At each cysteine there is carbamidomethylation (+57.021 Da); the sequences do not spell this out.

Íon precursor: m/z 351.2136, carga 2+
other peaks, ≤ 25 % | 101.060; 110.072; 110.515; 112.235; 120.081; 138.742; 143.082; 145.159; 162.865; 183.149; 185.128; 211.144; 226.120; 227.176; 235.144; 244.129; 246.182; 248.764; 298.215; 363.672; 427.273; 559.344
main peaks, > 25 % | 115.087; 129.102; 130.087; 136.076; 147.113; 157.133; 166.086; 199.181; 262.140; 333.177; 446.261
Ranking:
- AALLADK (near certain, 98%)
PTMs: none
Calculated monoisotopic mass: 700.4119 Da
Mass error: +1.0 ppm
Share of listed intensity explained: 76%
Bonds covered: 5 of 6
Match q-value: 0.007
Residues whose order the peaks leave open: none
Fragment annotation: 115.09 a2, 129.10 y1-H2O, 130.09 y1-NH3, 143.08 b2, 147.11 y1, 157.13 internal AL-CO, 185.13 internal AL, 199.18 internal LL-CO, 227.18 internal LL, 244.13 y2-H2O, 262.14 y2, 298.22 internal ALL, 333.18 y3, 446.26 y4, 559.34 y5

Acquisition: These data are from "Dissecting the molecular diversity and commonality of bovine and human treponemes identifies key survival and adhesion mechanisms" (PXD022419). Cleaved with trypsin. The instrument used was Q Exactive.